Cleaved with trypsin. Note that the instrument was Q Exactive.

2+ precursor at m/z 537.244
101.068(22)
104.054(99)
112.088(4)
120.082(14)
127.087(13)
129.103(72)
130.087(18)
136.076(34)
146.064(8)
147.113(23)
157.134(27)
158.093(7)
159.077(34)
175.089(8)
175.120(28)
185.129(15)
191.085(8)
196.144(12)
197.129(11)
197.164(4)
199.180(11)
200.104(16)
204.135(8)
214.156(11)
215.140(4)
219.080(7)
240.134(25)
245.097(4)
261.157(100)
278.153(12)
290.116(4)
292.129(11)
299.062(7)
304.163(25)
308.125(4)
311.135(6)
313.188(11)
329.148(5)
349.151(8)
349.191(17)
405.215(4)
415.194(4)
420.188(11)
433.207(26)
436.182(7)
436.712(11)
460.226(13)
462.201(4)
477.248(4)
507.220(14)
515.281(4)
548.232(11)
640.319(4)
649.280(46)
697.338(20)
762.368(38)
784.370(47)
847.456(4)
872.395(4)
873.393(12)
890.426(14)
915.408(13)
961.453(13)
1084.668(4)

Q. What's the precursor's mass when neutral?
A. 1072.473 Da, i.e. (m/z − 1.00728) × 2.

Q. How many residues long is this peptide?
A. It contains 10 residues.

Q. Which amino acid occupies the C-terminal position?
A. K, that is, lysine.

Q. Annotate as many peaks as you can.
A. 147.113 = y(1), 278.153 = y(2), 349.191 = y(3), 477.248 = y(4), 640.319 = y(5), 697.338 = y(6), 784.370 = y(7), 915.408 = y(8), 159.077 = b(2), 290.116 = b(3), 129.103 = y(1)-H2O, 130.087 = y(1)-NH3, 460.226 = y(4)-NH3, 308.125 = int SGY, 349.151 = int GYQ, 420.188 = int GYQA, 436.182 = int SGYQ, 104.054 = immonium M, 136.076 = immonium Y

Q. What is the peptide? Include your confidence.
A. SAMSGYQAMK (confidence 0.99)
Further peaks fit a co-eluting peptide: LAQLTDEER [z=2] - 175.120 = y(1), 185.129 = b(2), 304.163 = y(2), 313.188 = b(3), 433.207 = y(3), 548.232 = y(4), 649.280 = y(5), 762.368 = y(6), 890.426 = y(7)